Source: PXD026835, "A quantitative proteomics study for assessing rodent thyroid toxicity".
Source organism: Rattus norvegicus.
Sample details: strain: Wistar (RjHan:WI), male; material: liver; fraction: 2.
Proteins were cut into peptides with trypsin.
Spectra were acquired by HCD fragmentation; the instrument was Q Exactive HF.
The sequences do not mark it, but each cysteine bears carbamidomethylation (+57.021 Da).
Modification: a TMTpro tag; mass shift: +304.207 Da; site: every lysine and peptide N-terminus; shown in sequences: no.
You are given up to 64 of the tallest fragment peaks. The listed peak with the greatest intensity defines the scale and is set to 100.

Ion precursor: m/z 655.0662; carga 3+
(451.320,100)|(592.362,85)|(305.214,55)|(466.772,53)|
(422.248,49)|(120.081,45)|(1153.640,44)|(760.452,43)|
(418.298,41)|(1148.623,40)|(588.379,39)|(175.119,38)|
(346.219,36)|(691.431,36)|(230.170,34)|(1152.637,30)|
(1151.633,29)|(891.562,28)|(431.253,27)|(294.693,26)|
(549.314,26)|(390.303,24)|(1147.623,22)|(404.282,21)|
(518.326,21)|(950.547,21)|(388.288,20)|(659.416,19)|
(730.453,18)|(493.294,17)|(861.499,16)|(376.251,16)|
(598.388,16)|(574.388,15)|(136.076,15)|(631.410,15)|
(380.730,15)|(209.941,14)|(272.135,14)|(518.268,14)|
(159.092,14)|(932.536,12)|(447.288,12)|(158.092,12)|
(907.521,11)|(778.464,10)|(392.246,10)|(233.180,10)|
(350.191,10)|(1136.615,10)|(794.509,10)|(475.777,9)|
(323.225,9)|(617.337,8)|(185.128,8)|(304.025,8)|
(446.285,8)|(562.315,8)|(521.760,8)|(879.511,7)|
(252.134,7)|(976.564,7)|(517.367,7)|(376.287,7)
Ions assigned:
451.320 → y1
592.362 → b3
305.214 → whole tag
760.452 → b5-H2O
588.379 → y2
691.431 → b4
294.693 → y2++
950.547 → b7
659.416 → y3
730.453 → y4
493.294 → b2
861.499 → b6-H2O
932.536 → b7-H2O
778.464 → b5
392.246 → b1
879.511 → b6
Potential peptides:
1. STVVSTAVALAAHK (confident)
Formula: C75[13C]14H153N19[15N]4O25 | Error: +0.4 ppm | Share of listed intensity explained: 35% | Backbone bonds with an ion: 11 of 13 | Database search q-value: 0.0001 | Protein match: Xanthine dehydrogenase/oxidase (Xdh, A6H9Z6) | Location: 805-818 | Taxon: Rattus norvegicus | Residues whose order the peaks leave open: V8-L10
Looks chimeric with: AAALEFLNR (2+, m/z 654.88): y1 175.119, b2 447.288, b3 518.326, y4 549.314, b4 631.410, b6 907.521